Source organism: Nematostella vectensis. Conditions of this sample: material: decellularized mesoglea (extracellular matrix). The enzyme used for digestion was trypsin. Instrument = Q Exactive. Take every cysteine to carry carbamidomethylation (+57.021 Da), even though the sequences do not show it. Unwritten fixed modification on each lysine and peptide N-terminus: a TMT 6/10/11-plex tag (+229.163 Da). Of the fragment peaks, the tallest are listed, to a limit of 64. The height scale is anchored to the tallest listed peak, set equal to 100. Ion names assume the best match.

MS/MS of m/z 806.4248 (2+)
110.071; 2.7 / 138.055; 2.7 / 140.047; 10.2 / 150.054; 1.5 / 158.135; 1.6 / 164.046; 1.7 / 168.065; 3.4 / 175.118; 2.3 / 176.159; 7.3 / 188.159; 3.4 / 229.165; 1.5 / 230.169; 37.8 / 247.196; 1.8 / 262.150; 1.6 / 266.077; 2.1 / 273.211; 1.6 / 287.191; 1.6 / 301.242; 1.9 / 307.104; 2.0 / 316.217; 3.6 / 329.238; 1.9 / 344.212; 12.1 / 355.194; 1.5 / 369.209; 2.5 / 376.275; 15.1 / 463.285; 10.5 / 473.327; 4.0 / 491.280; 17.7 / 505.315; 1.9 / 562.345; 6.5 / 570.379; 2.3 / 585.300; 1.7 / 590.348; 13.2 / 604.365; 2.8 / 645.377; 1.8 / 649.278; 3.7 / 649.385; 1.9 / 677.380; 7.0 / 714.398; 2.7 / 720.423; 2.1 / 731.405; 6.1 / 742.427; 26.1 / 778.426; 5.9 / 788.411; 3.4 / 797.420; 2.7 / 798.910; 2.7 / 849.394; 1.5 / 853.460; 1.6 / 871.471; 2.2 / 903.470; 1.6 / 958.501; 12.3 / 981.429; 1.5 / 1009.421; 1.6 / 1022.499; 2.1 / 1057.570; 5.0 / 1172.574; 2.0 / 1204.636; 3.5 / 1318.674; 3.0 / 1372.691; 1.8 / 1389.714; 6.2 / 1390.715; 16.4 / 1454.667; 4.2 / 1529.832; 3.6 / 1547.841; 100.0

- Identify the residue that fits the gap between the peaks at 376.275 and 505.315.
  Peak-to-peak difference 129.040; matches glutamate (E), residue mass 129.043.

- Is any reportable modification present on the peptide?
  Yes, it bears oxidation on M7.

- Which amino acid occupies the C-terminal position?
  K (lysine).

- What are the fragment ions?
  376.28: y1, 505.32: y2, 1022.50: y7, 344.21: b1, 491.28: b2, 590.35: b3, 677.38: b4, 903.47: b6, 645.38: y4-64, 742.43: y5-64, 871.47: y6-64, 958.50: y7-64, 1057.57: y8-64, 1204.64: y9-64, 788.41: b5-18, 1172.57: b9-64, 316.22: a1, 463.29: a2, 649.39: a4, 797.42: prec-18^2, 230.17: cleaved tag

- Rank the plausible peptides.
  1. NFVSEPM[Oxidation]GEK: secure